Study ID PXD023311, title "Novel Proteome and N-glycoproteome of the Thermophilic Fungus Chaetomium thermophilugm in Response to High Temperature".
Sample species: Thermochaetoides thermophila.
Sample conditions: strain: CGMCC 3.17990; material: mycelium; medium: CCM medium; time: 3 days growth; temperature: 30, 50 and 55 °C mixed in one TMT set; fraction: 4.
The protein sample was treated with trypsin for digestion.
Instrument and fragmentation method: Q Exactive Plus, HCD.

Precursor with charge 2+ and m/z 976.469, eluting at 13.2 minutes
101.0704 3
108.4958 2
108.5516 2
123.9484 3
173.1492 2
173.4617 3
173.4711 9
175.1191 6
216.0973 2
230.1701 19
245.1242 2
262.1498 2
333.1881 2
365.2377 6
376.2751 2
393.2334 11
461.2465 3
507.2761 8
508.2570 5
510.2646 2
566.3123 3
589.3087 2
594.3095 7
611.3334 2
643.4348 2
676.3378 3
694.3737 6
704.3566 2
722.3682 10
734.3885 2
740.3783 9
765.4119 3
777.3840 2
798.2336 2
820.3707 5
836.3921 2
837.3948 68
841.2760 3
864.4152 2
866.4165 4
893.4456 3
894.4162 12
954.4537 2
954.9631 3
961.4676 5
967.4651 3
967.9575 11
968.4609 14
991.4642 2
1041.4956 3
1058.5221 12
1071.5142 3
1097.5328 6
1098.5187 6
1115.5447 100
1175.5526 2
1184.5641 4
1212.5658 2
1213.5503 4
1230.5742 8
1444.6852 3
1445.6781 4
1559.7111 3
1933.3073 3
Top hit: [+229.1629]-YNSQN[+0.9840]GPPSTSQQASR
P(correct): 0.99
Formula: C77[13C]4H127N24[15N]O31
Bonds covered: 15 of 15
Organism: Chaetomium thermophilum
Residues whose order the peaks leave open: none
Fragment ions:
* 101.0704 = imm. Q
* 175.1191 = y1
* 216.0973 = int SQ
* 230.1701 = intact tag
* 245.1242 = y2-NH3
* 262.1498 = y2
* 333.1881 = y3
* 365.2377 = a1
* 393.2334 = b1
* 461.2465 = y4
* 507.2761 = b2
* 566.3123 = a3
* 589.3087 = y5
* 594.3095 = b3
* 676.3378 = y6
* 694.3737 = a4
* 704.3566 = b4-H2O
* 722.3682 = b4
* 777.3840 = y7
* 820.3707 = b5-NH3
* 837.3948 = b5
* 864.4152 = y8
* 866.4165 = a6
* 894.4162 = b6
* 961.4676 = y9
* 967.4651 = precursor-H2O 2+
* 967.9575 = precursor-NH3 2+
* 968.4609 = precursor-NH3 2+ isotope
* 991.4642 = b7
* 1041.4956 = y10-NH3
* 1058.5221 = y10
* 1097.5328 = y11-H2O
* 1098.5187 = y11-NH3
* 1115.5447 = y11
* 1175.5526 = b9
* 1212.5658 = y12-H2O
* 1213.5503 = y12-NH3
* 1230.5742 = y12
* 1559.7111 = y15